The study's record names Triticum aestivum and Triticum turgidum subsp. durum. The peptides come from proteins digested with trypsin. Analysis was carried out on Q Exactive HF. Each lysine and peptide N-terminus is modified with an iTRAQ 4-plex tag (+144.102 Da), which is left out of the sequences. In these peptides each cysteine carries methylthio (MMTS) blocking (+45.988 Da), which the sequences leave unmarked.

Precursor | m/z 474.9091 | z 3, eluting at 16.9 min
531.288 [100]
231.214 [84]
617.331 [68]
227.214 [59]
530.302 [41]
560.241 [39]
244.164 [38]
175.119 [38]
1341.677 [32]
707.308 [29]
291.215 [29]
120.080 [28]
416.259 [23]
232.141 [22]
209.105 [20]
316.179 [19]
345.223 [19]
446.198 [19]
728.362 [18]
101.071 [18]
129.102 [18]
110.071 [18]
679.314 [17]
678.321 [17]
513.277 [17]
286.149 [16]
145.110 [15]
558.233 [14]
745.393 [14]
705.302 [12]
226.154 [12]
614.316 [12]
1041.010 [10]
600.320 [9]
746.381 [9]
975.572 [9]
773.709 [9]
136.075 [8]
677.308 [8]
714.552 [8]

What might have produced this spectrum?
SLEGM(+15.99)QSNIQR
Match confidence: high, 99%

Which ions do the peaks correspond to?
Q immonium 101.07, whole tag 145.11, y1 175.12, b1 232.14, y2-NH3 286.15, b2 345.22, y3 416.26, b4-H2O 513.28, y4 530.30, b4 531.29, y5 617.33, b5 678.32, y6-NH3 728.36, y6 745.39

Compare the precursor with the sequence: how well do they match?
The mass error is 0.0 ppm, as the calculated m/z is 474.9091.